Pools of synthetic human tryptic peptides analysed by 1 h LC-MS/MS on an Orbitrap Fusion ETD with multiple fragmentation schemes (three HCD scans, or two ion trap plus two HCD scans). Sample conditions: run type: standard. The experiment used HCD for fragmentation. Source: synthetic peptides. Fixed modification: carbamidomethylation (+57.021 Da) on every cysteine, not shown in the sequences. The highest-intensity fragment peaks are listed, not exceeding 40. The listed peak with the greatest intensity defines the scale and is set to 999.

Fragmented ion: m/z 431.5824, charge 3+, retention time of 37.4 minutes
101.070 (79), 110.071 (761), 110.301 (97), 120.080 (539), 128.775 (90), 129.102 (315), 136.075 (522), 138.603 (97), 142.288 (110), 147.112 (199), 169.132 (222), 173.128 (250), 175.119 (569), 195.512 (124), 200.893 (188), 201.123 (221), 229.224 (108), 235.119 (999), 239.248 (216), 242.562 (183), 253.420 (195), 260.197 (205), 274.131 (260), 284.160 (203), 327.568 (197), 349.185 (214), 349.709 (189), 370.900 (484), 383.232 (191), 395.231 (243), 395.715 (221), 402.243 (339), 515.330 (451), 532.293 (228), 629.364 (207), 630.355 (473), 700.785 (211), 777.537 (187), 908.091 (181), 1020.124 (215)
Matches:
  HPTITLDLQVR: 0.99
Modified residues: none
Monoisotopic mass: 1291.7248 Da
Mass error: +0.4 ppm
Cleavages seen: 5 of 10
Measured neutral mass: 1291.725 Da
Explained peaks: Imm-Q 101.070, Imm-H 110.071, y1 175.119, b2 235.119, y3 402.243, y4 515.330, b5-H2O 532.293, y5 630.355